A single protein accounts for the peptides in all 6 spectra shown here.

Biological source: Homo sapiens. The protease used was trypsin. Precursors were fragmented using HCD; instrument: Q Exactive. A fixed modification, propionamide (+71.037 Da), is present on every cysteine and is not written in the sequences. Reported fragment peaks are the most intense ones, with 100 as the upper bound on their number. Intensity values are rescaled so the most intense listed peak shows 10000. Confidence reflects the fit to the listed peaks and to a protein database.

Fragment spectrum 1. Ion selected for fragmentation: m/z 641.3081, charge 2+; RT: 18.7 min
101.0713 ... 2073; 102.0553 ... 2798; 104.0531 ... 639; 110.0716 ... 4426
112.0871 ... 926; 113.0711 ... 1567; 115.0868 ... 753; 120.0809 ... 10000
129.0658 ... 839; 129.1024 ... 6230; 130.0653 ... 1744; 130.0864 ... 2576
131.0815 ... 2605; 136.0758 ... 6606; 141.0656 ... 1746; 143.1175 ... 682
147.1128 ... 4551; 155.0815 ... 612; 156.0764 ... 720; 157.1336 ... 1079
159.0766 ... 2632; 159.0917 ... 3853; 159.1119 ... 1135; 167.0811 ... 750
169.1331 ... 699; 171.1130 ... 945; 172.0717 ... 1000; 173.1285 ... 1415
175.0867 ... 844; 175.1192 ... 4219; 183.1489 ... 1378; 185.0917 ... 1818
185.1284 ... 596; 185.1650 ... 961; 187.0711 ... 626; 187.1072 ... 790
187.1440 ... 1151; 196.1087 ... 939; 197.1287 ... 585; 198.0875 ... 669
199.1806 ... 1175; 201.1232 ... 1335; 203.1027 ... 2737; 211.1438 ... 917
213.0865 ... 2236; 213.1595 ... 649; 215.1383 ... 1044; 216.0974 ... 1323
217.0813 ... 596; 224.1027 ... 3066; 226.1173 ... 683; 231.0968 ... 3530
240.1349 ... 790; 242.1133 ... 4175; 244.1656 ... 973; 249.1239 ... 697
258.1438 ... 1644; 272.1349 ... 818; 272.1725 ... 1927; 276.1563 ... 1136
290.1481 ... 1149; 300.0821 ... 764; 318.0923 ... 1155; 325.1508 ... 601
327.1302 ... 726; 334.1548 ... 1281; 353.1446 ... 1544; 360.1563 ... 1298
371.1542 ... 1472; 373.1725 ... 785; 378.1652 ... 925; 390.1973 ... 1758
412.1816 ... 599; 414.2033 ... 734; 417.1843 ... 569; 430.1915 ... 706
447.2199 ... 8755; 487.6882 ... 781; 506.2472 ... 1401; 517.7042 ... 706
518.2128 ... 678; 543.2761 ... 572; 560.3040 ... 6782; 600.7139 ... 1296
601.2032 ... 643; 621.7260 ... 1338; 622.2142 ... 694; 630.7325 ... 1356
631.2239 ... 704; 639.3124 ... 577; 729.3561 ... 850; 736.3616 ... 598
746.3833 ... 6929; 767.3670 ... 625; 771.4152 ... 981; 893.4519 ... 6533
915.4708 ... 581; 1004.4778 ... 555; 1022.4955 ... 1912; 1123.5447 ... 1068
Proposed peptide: GTTEFWLGNEK [99%]
Assignments: imm. E (102.0553) | imm. F (120.0809) | y1-H2O (129.1024) | y1-NH3 (130.0864) | a2 (131.0815) | b2-H2O (141.0656) | int(LG-CO) (143.1175) | y1 (147.1128) | b2 (159.0766) | imm. W (159.0917) | int(LG) (171.1130) | int(GN) (172.0717) | int(TT-H2O) (185.0917) | int(TT) (203.1027) | int(TE-H2O) (213.0865) | int(TE) (231.0968) | b3-H2O (242.1133) | y2-H2O (258.1438) | y2 (276.1563) | int(FW) (334.1548) | int(TEF-H2O) (360.1563) | b4-H2O (371.1542) | y3-NH3 (373.1725) | int(TEF) (378.1652) | y3 (390.1973) | y4-NH3 (430.1915) | y4 (447.2199) | y5-NH3 (543.2761) | y5 (560.3040) | y6-NH3 (729.3561) | y6 (746.3833) | y7 (893.4519) | y8-H2O (1004.4778) | y8 (1022.4955) | y9 (1123.5447)

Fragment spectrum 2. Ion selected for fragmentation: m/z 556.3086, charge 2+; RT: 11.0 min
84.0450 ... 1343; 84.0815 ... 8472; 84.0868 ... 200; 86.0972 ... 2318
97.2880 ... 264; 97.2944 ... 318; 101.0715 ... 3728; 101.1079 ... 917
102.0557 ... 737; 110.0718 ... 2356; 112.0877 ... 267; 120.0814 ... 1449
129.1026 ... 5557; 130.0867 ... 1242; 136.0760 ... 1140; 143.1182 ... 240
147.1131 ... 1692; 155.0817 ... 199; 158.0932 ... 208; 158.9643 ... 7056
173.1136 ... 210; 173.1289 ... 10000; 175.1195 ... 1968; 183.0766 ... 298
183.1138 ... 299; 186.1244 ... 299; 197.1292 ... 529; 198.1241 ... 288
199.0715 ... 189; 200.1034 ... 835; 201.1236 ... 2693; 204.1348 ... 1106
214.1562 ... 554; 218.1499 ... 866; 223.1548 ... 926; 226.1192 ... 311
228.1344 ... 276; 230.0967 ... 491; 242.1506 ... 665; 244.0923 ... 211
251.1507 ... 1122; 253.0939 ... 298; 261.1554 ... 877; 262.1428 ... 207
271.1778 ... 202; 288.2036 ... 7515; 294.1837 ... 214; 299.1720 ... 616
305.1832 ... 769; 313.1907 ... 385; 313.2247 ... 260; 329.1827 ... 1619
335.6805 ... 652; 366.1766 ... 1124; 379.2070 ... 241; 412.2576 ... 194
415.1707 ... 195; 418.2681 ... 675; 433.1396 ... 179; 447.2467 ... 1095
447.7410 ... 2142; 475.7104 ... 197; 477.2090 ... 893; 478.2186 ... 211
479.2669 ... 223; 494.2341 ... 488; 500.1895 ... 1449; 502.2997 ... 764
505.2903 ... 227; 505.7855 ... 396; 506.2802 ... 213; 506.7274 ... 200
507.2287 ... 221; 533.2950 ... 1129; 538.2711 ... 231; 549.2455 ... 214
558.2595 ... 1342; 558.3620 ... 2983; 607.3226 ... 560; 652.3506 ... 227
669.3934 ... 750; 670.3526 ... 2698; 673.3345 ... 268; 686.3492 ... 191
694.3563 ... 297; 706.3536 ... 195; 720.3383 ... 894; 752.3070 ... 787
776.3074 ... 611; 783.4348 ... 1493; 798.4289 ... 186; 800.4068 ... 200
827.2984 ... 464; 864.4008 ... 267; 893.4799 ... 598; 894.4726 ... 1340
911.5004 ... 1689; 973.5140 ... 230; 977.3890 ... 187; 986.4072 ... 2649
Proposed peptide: TVQIHDITGK [99%]
Assignments: imm. Q-NH3 (84.0450) | imm. K-NH3 (84.0815) | imm. L/I (86.0972) | imm. Q (101.0715) | imm. K (101.1079) | imm. H (110.0718) | y1-H2O (129.1026) | y1-NH3 (130.0867) | y1 (147.1131) | a2 (173.1289) | b2-H2O (183.1138) | y2-H2O (186.1244) | b2 (201.1236) | y2 (204.1348) | y3 (305.1832) | b3 (329.1827) | y6²⁺ (335.6805) | int(IHD) (366.1766) | int(QIH) (379.2070) | y4 (418.2681) | y8-H2O²⁺ (447.2467) | y8-NH3²⁺ (447.7410) | int(QIHD) (494.2341) | y9²⁺ (505.7855) | y5 (533.2950) | y6 (670.3526) | b6 (694.3563) | y7 (783.4348) | y8-H2O (893.4799) | y8-NH3 (894.4726) | y8 (911.5004)

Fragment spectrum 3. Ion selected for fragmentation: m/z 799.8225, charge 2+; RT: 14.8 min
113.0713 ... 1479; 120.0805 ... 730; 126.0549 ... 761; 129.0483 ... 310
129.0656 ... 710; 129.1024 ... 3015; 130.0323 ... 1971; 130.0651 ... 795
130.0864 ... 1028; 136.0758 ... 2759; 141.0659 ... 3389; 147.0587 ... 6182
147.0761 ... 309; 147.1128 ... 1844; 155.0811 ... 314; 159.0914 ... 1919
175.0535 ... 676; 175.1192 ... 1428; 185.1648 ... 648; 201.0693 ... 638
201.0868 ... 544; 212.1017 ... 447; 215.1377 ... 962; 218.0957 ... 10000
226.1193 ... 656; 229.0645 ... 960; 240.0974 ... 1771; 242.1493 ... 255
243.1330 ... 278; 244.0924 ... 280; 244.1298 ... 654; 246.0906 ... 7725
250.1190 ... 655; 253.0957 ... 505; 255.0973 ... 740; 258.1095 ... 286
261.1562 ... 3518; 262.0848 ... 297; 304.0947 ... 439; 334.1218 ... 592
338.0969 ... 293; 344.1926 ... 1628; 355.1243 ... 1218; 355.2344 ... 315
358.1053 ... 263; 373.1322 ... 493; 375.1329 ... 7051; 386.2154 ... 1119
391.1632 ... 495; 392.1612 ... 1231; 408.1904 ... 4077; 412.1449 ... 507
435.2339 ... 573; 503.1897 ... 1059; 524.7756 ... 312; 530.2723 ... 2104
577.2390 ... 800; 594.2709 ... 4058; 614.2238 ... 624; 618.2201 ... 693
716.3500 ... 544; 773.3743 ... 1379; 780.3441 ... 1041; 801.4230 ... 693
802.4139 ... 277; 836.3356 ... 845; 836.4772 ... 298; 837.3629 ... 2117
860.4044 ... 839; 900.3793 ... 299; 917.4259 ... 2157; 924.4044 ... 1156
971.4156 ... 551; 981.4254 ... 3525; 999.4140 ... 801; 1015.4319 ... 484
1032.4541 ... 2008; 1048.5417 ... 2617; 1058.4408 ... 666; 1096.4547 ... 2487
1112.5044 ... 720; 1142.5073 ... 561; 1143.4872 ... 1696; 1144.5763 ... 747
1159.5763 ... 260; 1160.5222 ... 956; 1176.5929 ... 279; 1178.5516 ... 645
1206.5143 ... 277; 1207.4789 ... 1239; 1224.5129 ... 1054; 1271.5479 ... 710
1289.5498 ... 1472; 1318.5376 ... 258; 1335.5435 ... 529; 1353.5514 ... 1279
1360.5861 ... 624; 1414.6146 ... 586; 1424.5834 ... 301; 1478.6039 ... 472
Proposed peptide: CAEQDGSGWWM(+15.99)NK [99%]
Assignments: y1-H2O (129.1024) | y1-NH3 (130.0864) | a1 (147.0587) | y1 (147.1128) | imm. W (159.0914) | int(AE) (201.0868) | a2 (218.0957) | int(EQ-H2O) (240.0974) | int(QD) (244.0924) | y2-NH3 (244.1298) | b2 (246.0906) | int(EQ) (258.1095) | y2 (261.1562) | int(M(+15.99)N) (262.0848) | int(WM(+15.99)) (334.1218) | y3-CH4SO (344.1926) | int(EQD-H2O) (355.1243) | int(EQD) (373.1322) | b3 (375.1329) | y3-NH3 (391.1632) | y3 (408.1904) | b4 (503.1897) | y4-CH4SO (530.2723) | y4-NH3 (577.2390) | y4 (594.2709) | b5 (618.2201) | y5-CH4SO (716.3500) | y6-CH4SO (773.3743) | y5 (780.3441) | y6 (837.3629) | y7-CH4SO (860.4044) | y8-CH4SO (917.4259) | y7 (924.4044) | y8 (981.4254) | y9-CH4SO (1032.4541) | y9 (1096.4547) | y10-NH3 (1207.4789) | y10 (1224.5129) | y11-CH4SO (1289.5498) | y11-H2O (1335.5435) | y11 (1353.5514) | y12-CH4SO (1360.5861) | y12 (1424.5834)

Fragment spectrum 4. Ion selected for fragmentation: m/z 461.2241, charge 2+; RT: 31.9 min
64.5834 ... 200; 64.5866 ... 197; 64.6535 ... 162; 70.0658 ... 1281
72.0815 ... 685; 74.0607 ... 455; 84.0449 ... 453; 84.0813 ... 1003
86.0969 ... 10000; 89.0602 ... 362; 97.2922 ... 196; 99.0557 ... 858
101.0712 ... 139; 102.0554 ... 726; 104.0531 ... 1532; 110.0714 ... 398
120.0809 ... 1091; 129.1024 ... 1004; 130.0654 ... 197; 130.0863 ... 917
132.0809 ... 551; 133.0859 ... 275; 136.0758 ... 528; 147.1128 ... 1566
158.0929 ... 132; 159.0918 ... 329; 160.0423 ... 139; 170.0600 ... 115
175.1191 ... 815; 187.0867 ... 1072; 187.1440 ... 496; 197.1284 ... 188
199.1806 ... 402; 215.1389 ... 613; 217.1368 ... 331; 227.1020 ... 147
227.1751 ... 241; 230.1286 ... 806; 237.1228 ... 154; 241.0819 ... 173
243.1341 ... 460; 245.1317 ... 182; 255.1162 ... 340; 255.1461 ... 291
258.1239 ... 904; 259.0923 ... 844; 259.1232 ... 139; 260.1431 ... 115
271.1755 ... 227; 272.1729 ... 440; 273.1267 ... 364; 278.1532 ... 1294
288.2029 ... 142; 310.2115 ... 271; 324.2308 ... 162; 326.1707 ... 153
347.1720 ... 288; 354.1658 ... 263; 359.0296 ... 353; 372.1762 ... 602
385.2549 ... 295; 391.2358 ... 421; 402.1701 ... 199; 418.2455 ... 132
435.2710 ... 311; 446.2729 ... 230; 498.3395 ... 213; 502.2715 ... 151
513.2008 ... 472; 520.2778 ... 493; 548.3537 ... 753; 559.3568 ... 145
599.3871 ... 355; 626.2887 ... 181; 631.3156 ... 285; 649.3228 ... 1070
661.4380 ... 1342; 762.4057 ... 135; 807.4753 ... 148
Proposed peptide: (+27.99)-MLEEIMK [85%]
Assignments: imm. E-H2O (84.0449) | imm. K-NH3 (84.0813) | imm. L/I (86.0969) | imm. E (102.0554) | imm. M (104.0531) | y1-H2O (129.1024) | y1-NH3 (130.0863) | y1 (147.1128) | b1 (160.0423) | int(LE-CO) (215.1389) | int(EE-H2O) (241.0819) | int(LE) (243.1341) | a2 (245.1317) | b2-H2O (255.1162) | int(EE) (259.0923) | y2-H2O (260.1431) | b2 (273.1267) | y2 (278.1532) | int(LEE-H2O) (354.1658) | int(LEE) (372.1762) | y3 (391.2358) | b3 (402.1701) | y4-H2O (502.2715) | b4-H2O (513.2008) | y4 (520.2778) | b5-H2O (626.2887) | y5-H2O (631.3156) | y5 (649.3228) | y6 (762.4057)

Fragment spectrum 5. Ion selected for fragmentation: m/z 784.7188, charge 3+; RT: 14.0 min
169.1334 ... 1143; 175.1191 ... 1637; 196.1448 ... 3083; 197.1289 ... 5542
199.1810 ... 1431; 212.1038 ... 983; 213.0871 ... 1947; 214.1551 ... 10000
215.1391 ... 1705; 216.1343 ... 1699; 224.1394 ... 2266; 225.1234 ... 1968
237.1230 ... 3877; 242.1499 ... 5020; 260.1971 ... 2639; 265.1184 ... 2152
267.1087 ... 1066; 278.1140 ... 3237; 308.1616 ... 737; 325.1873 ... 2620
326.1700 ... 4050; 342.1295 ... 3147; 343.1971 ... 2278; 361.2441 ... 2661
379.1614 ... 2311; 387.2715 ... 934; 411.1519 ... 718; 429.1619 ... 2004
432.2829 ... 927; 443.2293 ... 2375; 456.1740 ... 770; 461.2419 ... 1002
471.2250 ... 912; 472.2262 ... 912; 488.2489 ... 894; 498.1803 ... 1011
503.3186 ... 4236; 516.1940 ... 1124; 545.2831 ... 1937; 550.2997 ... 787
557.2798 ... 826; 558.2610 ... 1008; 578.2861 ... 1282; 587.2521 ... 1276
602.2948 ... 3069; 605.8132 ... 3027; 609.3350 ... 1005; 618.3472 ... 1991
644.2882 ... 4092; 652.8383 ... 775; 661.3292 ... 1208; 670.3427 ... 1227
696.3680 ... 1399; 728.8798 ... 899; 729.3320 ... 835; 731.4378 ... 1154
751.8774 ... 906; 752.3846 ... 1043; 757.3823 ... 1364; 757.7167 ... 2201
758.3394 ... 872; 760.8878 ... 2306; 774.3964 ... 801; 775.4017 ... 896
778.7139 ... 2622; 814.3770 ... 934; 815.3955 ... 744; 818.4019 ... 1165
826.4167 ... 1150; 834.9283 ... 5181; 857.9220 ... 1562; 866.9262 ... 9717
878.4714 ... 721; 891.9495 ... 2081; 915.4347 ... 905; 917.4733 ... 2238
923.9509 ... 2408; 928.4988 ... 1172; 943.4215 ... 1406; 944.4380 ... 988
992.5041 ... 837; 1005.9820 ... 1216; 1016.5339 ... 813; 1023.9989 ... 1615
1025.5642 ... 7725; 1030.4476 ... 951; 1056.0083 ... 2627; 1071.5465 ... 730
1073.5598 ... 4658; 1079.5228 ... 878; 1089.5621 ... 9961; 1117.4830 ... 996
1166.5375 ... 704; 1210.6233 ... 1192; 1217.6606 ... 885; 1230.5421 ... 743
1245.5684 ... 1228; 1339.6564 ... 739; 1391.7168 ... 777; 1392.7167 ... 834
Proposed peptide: QLTYNPDESSKPNM(+15.99)IDAATLK [99%]
Assignments: int(LT-H2O) (197.1289) | int(NP) (212.1038) | int(PD) (213.0871) | a2 (214.1551) | int(LT) (215.1391) | int(SK) (216.1343) | b2-H2O (224.1394) | b2-NH3 (225.1234) | int(TY-CO) (237.1230) | b2 (242.1499) | y2 (260.1971) | int(TY) (265.1184) | int(YN) (278.1140) | b3-H2O (325.1873) | b3-NH3 (326.1700) | int(PDE) (342.1295) | b3 (343.1971) | y3 (361.2441) | int(TYN) (379.1614) | int(PDES) (429.1619) | y4 (432.2829) | int(NPDE) (456.1740) | int(PNM(+15.99)I) (472.2262) | b4-H2O (488.2489) | y5 (503.3186) | int(PDESS) (516.1940) | y10²⁺ (545.2831) | int(PNM(+15.99)ID) (587.2521) | b5-H2O (602.2948) | y11²⁺ (609.3350) | y6 (618.3472) | int(PDESSK) (644.2882) | y12²⁺ (652.8383) | y13²⁺ (696.3680) | b13-NH3²⁺ (729.3320) | y7 (731.4378) | y14-H2O²⁺ (751.8774) | y14-NH3²⁺ (752.3846) | y14²⁺ (760.8878) | precursor-H2O³⁺ (778.7139) | b7-H2O (814.3770) | y15²⁺ (818.4019) | y16-CH4SO²⁺ (834.9283) | y16-H2O²⁺ (857.9220) | y16²⁺ (866.9262) | y8 (878.4714) | y17-CH4SO²⁺ (891.9495) | y17-NH3²⁺ (915.4347) | y17²⁺ (923.9509) | b8-H2O (943.4215) | y9 (992.5041) | y19-CH4SO²⁺ (1023.9989) | y10-CH4SO (1025.5642) | b9-H2O (1030.4476) | y19²⁺ (1056.0083) | y10-H2O (1071.5465) | y10 (1089.5621) | b10-H2O (1117.4830) | y11 (1217.6606) | b11-H2O (1245.5684) | y13 (1391.7168) | y13 13C (1392.7167)

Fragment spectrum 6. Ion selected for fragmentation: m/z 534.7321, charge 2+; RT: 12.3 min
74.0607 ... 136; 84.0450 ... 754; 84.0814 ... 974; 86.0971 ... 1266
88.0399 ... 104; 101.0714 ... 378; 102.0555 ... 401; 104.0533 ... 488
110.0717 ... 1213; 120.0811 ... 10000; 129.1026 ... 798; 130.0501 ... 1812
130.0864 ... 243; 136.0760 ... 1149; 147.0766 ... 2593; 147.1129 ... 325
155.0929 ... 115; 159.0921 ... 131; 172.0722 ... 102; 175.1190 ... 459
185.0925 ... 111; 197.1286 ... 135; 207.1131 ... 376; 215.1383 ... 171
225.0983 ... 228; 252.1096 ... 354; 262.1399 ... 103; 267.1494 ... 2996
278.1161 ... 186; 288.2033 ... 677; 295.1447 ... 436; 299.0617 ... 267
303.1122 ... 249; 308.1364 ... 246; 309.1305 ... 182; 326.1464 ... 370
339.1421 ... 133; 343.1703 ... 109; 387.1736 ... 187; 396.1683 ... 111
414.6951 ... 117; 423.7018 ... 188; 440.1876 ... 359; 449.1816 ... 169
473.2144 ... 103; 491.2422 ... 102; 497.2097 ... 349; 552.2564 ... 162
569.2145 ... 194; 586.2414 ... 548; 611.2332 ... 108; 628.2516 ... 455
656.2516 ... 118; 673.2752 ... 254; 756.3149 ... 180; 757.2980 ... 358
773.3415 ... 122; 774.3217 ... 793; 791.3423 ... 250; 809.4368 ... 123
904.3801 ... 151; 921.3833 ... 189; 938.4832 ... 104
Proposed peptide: FFTSHNGMQ [99%]
Assignments: imm. T (74.0607) | imm. Q-NH3 (84.0450) | imm. Q (101.0714) | imm. M (104.0533) | imm. H (110.0717) | imm. F (120.0811) | y1-NH3 (130.0501) | y1 (147.0766) | int(NG) (172.0722) | int(SH) (225.0983) | int(HN) (252.1096) | a2 (267.1494) | y2 (278.1161) | b2 (295.1447) | int(NGM) (303.1122) | int(TSH-H2O) (308.1364) | int(HNG) (309.1305) | int(TSH) (326.1464) | int(SHN) (339.1421) | b7-H2O²⁺ (387.1736) | int(TSHN) (440.1876) | y4 (449.1816) | int(FTSH) (473.2144) | y5-NH3 (569.2145) | y5 (586.2414) | y6-NH3 (656.2516) | y6 (673.2752) | y7-H2O (756.3149) | y7-NH3 (757.2980) | b7-H2O (773.3415) | y7 (774.3217) | b7 (791.3423) | b8-H2O (904.3801) | y8 (921.3833)

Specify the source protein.
Fibrinogen gamma chain (FGG, P02679).

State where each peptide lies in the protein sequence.
QLTYNPDESSKPNMIDAATLK (91-111), MLEEIMK (115-121), TVQIHDITGK (168-177), GTTEFWLGNEK (248-258), FFTSHNGMQ (329-337), CAEQDGSGWWMNK (352-364).

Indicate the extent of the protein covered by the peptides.
71 out of 453 residues (16%).